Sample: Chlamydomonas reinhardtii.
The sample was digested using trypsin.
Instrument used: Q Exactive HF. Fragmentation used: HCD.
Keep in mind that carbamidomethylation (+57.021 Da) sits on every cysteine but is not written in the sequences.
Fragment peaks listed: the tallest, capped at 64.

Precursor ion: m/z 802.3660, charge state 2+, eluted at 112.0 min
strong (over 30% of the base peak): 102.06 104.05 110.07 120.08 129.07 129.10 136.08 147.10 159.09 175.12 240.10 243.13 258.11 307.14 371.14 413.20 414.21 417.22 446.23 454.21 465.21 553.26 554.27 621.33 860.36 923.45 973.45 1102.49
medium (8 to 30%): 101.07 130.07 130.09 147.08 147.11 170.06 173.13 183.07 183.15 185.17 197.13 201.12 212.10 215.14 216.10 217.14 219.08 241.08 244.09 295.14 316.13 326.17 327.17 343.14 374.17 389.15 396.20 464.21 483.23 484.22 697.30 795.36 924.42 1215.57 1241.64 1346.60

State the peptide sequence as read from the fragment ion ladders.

The precursor at m/z 802.3660, charge 2+, has a neutral mass of 1602.717 Da.

y ladder as read from the C-terminus, with water plus a proton (19.018) as the base:
y1 147.11: +128.09 = K
y2 307.14: +160.03 = C(+57.02)
y3 454.21: +147.07 = F
y5 697.30: +243.09 = possibly D + Q, or E + N, or G + W
y6 860.36: +163.06 = Y
y7 973.45: +113.09 = L/I
y8 1102.49: +129.04 = E
y9 1215.57: +113.08 = L/I
y10 1346.60: +131.03 = M
Gap between the last y ion and the whole peptide (MH+): 257.12 = possibly A + W, or E + K

The b ions, taken from the N-terminus, build up from a proton (1.007):
b2 258.11: +257.10 = possibly A + W, or C(+57.02) + P, or E + Q
b3 389.15: +131.04 = M

What the steps support is {257.10}MLELY{243.09}FCK; they leave the rest open. Read L as L or I.

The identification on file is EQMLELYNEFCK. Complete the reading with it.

- EQ: calculated 257.101, observed 257.10
- NE: calculated 243.086, observed 243.09
Calculated mass 1602.706 Da; observed 1602.717 Da.

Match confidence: 99%
Interpreted peaks: Q immonium 101.07 | a1 102.06 | M immonium 104.05 | F immonium 120.08 | y1-H2O 129.10 | y1-NH3 130.09 | Y immonium 136.08 | y1 147.11 | internal-LE-CO 215.14 | b2-H2O 240.10 | b2-NH3 241.08 | internal-LE 243.13 | internal-NE 244.09 | b2 258.11 | y2 307.14 | b3-H2O 371.14 | internal-MLE 374.17 | b3 389.15 | y3 454.21 | b4-H2O 484.22 | y5 697.30 | y6 860.36 | y7 973.45 | y8 1102.49 | y9 1215.57 | y10 1346.60